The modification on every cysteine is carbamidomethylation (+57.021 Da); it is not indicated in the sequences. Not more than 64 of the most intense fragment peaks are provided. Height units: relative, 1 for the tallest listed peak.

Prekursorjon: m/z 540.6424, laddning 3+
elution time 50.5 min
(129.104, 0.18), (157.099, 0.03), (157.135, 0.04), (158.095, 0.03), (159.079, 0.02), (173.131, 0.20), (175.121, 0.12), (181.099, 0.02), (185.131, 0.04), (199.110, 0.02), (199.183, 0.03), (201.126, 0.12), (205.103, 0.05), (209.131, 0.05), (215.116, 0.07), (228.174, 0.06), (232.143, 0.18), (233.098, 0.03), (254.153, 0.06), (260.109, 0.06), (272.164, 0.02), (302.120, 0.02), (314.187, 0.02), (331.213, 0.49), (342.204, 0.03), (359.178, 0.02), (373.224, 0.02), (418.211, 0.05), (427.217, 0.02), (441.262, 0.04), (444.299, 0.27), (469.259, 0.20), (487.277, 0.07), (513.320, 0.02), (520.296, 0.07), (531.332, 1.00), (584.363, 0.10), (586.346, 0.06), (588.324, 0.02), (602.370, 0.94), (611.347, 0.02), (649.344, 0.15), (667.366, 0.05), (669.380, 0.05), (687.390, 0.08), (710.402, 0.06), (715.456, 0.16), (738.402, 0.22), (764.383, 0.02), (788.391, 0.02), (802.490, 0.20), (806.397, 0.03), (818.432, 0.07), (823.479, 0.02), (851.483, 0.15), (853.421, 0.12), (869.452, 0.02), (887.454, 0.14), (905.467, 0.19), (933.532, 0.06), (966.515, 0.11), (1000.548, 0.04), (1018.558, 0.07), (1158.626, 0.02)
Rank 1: VKMQVTMSLASLVGR 95%
Monoisotopic mass: 1618.8899 Da
Mass error: +9.6 ppm
Bonds covered: 12 of 14
From protein: Dedicator of cytokinesis protein 8 (DOCK8, Q8NF50)
Organism: Homo sapiens
Order taken from the database: V1-K2, M3-Q4
Explained peaks: 129.104 -> internal-VG-CO, 157.099 -> internal-VG, 157.135 -> internal-LA-CO, 158.095 -> y(1)-NH3, 159.079 -> internal-AS, 173.131 -> internal-VT-CO, 175.121 -> y(1), 185.131 -> internal-LA, 201.126 -> internal-VT, 205.103 -> internal-TM-CO, 215.116 -> y(2)-NH3, 228.174 -> b(2), 232.143 -> y(2), 233.098 -> internal-TM, 254.153 -> internal-SLA-H2O, 260.109 -> internal-MQ, 272.164 -> internal-SLA, 314.187 -> y(3)-NH3, 331.213 -> y(3), 359.178 -> internal-MQV, 444.299 -> y(4), 487.277 -> b(4), 513.320 -> y(5)-H2O, 531.332 -> y(5), 584.363 -> y(6)-H2O, 586.346 -> b(5), 602.370 -> y(6), 669.380 -> b(6)-H2O, 687.390 -> b(6), 715.456 -> y(7), 802.490 -> y(8), 818.432 -> b(7), 887.454 -> b(8)-H2O, 905.467 -> b(8), 933.532 -> y(9), 1000.548 -> b(9)-H2O, 1018.558 -> b(9), 1158.626 -> b(11)-H2O

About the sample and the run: Taxonomy: Homo sapiens. Protein digestion was performed with trypsin. Peptide fragmentation: HCD.